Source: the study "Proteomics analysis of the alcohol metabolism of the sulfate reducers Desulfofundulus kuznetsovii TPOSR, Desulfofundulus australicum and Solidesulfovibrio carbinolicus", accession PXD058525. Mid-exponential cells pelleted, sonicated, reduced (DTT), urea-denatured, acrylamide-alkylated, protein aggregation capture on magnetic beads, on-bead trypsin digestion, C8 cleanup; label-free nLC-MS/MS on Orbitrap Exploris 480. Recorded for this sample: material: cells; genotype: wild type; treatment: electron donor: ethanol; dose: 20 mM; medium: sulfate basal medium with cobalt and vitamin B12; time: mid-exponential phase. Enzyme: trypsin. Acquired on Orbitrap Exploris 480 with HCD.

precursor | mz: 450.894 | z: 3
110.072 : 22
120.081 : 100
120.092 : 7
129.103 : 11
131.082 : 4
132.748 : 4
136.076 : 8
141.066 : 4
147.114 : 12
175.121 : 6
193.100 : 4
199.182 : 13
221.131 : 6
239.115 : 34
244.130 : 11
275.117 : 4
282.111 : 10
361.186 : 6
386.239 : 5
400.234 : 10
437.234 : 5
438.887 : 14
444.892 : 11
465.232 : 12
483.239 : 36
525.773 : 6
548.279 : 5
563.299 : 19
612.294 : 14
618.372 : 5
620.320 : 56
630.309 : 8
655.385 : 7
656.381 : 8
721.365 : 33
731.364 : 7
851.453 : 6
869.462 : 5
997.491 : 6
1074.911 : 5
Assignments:
244.13,y2+
400.23,y3+
563.30,y4+
620.32,y5+
721.37,y6+
361.19,y6++
239.12,b2+
483.24,b4+
630.31,b5+
731.36,b6+
997.49,y8-H2O+
465.23,b4-H2O+
612.29,b5-H2O+
444.89,precursor-H2O+++
110.07,immonium H
120.08,immonium F
136.08,immonium Y
What it could be: {"HTPFFTGYRPQ": 0.99}
Modifications: none
Formula: C64H87N17O16
Calculated mass: 1349.6517 Da
Matched intensity: 71%
Observed mass: 1349.660 Da
Order taken from the database: H1-T2, P3-F4, P10-Q11